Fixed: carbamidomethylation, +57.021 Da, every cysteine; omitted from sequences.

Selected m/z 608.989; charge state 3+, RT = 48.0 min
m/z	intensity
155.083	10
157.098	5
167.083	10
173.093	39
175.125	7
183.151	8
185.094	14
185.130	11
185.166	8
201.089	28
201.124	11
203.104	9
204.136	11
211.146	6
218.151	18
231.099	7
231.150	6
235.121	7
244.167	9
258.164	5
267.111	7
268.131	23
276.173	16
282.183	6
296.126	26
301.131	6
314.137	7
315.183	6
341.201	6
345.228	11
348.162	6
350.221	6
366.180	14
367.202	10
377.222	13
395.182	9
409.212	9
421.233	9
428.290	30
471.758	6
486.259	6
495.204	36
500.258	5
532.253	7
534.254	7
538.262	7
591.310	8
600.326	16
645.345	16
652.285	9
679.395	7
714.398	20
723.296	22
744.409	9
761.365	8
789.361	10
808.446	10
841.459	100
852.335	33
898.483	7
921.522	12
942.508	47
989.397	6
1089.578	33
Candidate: LVHYQDSSHIVVYHK
How sure: uncertain, 60%
Alternatives: something unlisted (uncertain, 40%)
Neutral mass: 1823.945 Da
What each peak is: a2 = 185.166; b3 = 350.221; b9(2+) = 534.254

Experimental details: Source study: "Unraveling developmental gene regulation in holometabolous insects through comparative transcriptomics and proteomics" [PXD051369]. The analysed material came from Bombyx mori. The sample: material: whole animal; time: egg, freshly laid (white); stage: egg. Protease used: trypsin. Precursors were fragmented using HCD; instrument: Orbitrap Exploris 480.